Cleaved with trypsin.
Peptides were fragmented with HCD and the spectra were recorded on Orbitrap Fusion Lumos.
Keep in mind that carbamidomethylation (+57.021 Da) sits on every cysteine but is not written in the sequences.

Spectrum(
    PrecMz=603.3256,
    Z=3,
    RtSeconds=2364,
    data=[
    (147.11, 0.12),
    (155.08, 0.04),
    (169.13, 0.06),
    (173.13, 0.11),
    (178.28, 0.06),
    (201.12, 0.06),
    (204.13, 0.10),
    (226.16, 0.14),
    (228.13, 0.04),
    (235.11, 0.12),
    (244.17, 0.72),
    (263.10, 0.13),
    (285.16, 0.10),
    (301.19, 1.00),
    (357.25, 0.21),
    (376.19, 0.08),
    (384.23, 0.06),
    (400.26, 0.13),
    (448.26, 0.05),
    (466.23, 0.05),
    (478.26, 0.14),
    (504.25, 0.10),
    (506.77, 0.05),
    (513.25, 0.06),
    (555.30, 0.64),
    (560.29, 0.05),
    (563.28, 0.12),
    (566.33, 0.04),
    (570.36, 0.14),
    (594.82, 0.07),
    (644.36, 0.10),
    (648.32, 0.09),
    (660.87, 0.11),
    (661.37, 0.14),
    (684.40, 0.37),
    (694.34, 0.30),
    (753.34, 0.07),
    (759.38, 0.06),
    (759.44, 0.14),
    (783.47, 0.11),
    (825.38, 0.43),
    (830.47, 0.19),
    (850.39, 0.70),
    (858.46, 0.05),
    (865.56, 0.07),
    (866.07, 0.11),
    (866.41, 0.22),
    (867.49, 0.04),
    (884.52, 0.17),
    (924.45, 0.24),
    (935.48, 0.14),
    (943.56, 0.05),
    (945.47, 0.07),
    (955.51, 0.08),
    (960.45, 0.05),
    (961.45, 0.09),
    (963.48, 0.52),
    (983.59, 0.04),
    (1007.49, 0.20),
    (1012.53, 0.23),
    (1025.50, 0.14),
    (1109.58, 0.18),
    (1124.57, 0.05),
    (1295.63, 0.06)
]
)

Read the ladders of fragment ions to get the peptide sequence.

The precursor ion at m/z 603.3256 carries charge 3+, so its neutral mass is 1806.955 Da.

y ions, from the C-terminus, starting at water plus a proton (19.018):
y1 147.11: +128.09 = K
y2 204.13: +57.02 = G
y3 301.19: +97.06 = P
y4 400.26: +99.07 = V
y6 570.36: +170.10 = a gap consistent with A + V, or G + L/I
y7 684.40: +114.04 = N
y8 783.47: +99.07 = V
y9 884.52: +101.05 = T
y10 983.59: +99.07 = V
Whole peptide (MH+) minus the last y ion: 824.37 = a stretch of undetermined residues

b ladder as read from the N-terminus, with a proton (1.007) as the base:
b 694.34: +693.33 = a stretch of undetermined residues
b 825.38: +131.04 = M
b 924.45: +99.07 = V
b 1025.50: +101.05 = T
b 1124.57: +99.07 = V
b 1295.63: +171.06 = a gap consistent with G + N

Given the precursor mass, the b ion at 1295.63 and the y ion at 570.36 break bonds that are 57.02 apart: G
Given the precursor mass, the b ion at 1295.63 and the y ion at 400.26 break bonds that are 113.08 apart: L/I

Sequence with mass gaps: {693.33}MVTVNGLVPGK. Leu and Ile weigh the same, so both are written L.

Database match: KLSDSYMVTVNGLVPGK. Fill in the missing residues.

KLSDSY weighs 693.333, for the gap of 693.33.
Calculated mass 1806.955 Da; observed 1806.955 Da.

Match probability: 99%
Ion assignments: 147.11 y1; 204.13 y2; 285.16 int(NGL); 301.19 y3; 384.23 int(VNGL); 400.26 y4; 504.25 b9-H2O++; 513.25 b9++; 570.36 y6; 648.32 b12++; 684.40 y7; 694.34 b6; 783.47 y8; 825.38 b7; 867.49 y9-NH3; 884.52 y9; 924.45 b8; 983.59 y10; 1007.49 b9-H2O; 1025.50 b9; 1124.57 b10; 1295.63 b12